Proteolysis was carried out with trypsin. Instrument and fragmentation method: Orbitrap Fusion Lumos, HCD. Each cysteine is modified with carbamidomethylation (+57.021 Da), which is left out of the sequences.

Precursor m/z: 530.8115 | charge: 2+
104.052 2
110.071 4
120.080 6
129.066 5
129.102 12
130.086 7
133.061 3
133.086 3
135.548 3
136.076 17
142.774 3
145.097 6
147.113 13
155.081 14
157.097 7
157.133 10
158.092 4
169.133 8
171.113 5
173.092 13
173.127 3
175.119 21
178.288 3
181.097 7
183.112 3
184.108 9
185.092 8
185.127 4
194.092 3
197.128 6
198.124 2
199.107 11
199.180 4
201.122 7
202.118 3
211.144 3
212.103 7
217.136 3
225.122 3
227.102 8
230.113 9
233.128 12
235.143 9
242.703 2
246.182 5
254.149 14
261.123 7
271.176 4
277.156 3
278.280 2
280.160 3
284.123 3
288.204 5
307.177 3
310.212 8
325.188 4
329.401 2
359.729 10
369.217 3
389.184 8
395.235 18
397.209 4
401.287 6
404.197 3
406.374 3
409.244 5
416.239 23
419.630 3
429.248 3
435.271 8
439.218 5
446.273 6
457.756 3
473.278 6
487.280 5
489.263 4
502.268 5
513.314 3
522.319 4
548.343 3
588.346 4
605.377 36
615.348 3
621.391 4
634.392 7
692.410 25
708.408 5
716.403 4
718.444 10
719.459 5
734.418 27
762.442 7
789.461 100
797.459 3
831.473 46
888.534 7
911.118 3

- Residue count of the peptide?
  It contains 9 residues.

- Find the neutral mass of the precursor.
  1059.608 Da [(m/z − 1.00728) × 2].

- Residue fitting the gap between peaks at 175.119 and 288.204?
  The observed gap, 113.085, agrees with the residue mass of leucine or isoleucine (L/I), 113.084.

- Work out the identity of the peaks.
  y1 +R at 175.119 | y2 +L at 288.204 | y3 +L at 401.287 | y5 +YQ at 692.410 | y6 +P at 789.461 | y6++ at 395.235 | y7 +V at 888.534 | b2 +AT at 173.092 | b4 +VP at 369.217 | y1-NH3 at 158.092 | y2-NH3 at 271.176 | b2-H2O at 155.081 | b3-H2O at 254.149 | a2 at 145.097 | internal PYQ at 389.184 | internal PYQL at 502.268 | internal PYQLL at 615.348 | Imm-Y at 136.076

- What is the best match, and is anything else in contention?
  ATVPYQLLR (0.99)

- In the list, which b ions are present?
  b2 and b4.

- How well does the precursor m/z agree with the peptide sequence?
  The error is +0.7 ppm relative to the theoretical m/z of 530.8111.

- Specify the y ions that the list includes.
  y1, y2, y3, y5, y6 and y7.